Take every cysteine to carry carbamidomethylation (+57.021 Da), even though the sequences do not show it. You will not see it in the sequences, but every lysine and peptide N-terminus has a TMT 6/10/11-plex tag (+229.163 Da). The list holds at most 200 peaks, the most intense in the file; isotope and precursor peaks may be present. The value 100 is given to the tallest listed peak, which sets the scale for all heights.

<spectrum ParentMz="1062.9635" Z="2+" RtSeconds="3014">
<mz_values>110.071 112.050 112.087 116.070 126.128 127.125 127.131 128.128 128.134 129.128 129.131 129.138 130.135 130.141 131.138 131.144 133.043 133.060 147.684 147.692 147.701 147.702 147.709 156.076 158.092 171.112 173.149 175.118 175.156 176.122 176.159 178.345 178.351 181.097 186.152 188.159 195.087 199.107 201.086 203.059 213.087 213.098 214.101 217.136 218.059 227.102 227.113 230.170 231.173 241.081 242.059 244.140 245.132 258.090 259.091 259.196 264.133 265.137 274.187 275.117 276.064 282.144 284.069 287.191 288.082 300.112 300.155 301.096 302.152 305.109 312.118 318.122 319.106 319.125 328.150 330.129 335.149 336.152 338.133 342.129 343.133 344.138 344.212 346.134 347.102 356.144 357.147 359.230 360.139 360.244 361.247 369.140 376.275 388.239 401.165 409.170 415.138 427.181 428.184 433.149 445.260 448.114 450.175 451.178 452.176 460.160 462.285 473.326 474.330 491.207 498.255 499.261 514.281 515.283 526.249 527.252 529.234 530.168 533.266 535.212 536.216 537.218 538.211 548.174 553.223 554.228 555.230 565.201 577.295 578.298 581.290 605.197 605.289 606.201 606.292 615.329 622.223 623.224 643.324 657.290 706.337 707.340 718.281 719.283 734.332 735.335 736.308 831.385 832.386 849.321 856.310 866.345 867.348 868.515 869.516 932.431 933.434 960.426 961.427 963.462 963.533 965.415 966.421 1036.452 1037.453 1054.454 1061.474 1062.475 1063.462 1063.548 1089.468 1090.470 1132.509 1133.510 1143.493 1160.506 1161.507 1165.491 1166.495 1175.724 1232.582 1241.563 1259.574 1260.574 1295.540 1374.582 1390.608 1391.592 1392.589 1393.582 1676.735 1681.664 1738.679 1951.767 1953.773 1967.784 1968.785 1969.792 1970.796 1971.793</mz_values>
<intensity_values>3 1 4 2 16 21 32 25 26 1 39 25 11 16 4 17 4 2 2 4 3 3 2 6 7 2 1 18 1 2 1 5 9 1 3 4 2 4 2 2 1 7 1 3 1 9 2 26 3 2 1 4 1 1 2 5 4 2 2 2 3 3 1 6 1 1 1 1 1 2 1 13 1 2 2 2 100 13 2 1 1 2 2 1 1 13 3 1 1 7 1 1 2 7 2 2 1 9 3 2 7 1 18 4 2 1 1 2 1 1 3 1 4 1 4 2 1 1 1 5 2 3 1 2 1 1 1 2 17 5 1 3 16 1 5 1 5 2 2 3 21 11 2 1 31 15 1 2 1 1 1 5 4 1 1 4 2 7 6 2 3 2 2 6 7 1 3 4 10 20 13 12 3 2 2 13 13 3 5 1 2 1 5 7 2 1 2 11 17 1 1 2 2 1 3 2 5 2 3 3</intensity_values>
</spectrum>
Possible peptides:
  GTGCEPEEAVMIGDDCR	high, 99%
Mods: only the fixed ones
Monoisotopic mass: 2123.9125 Da
Protein match: Haloacid dehalogenase-like hydrolase domain-containing protein 2 (HDHD2, Q9H0R4)
Location: 191-207
Organism: Homo sapiens
Stretches of unproven order: none
Peak assignments:
y2: 335.149
tag reporter: 129.131
tag reporter: 127.131
b5: 734.332
intact tag: 230.170
tag reporter: 128.134
tag reporter: 128.128
tag reporter: 129.138
a5: 706.337
tag reporter: 127.125
y1: 175.118
y3: 450.175
tag reporter: 131.144
a4: 577.295
y12 M+1: 1392.589
tag reporter: 126.128
b4: 605.289
tag reporter: 130.141
b5 M+1: 735.335
int. EPE: 356.144
y2 M+1: 336.152
b9 M+1: 1161.507
y2-17: 318.122
b8: 1089.468
b9: 1160.506
b8 M+1: 1090.470
y12: 1391.592
tag reporter: 130.135
a5 M+1: 707.340
int. PEEA: 427.181
int. EP: 227.102
b3: 445.260
y1-17: 158.092
y9 M+1: 1037.453
b2: 388.239
b7: 960.426
a2: 360.244
y9: 1036.452
b1: 287.191
b7 M+1: 961.427
a4 M+1: 578.298
y5: 622.223
b4 M+1: 606.292
a1: 259.196
y10 M+1: 1166.495
b10: 1259.574
y7: 866.345
immonium C(cam): 133.043
a8 M+1: 1062.475
y7 M+1: 867.348
immonium R-17: 112.087
int. PEEAV: 526.249
a7: 932.431
y3 M+1: 451.178
int. EP-28: 199.107
tag reporter: 131.138
a9: 1132.509
a8: 1061.474
int. DC: 276.064
y10: 1165.491
int. MI-28: 217.136
int. PEEA M+1: 428.184
int. PEEAVM: 657.290
intact tag M+1: 231.173
int. EAV-18: 282.144
int. EPE M+1: 357.147
y5-17: 605.197
a9 M+1: 1133.510
b11: 1390.608
int. AV: 171.112
b6: 831.385
a7 M+1: 933.434
y5 M+1: 623.224
y3-17: 433.149
y1 M+1: 176.122
y2-17 M+1: 319.125
int. EE: 259.091
int. EPE-18: 338.133
y8: 965.415
int. EA: 201.086
y6-17: 718.281
int. EE-18: 241.081
y4: 565.201
y4-17: 548.174
int. EEA: 330.129
int. IGDD: 401.165
int. PEEAV M+1: 527.252
y6-17 M+1: 719.283
p-17^2: 1054.454
y5-17 M+1: 606.201
int. TGC: 319.106
int. TGC-18: 301.096
int. GDD: 288.082
int. MI: 245.132
y12 M+2: 1393.582
b6 M+1: 832.386
a2 M+1: 361.247
b10-18: 1241.563
int. EAV: 300.155
int. GCE: 347.102
y7-17: 849.321
int. GDDC: 448.114
int. AVM: 302.152
int. GC: 218.059
tag reporter: 129.128
int. EEA-18: 312.118

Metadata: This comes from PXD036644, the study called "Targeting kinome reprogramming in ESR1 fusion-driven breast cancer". The study covers Homo sapiens and Mus musculus. Protease: trypsin. MS instrument: LTQ Orbitrap | fragmentation: HCD.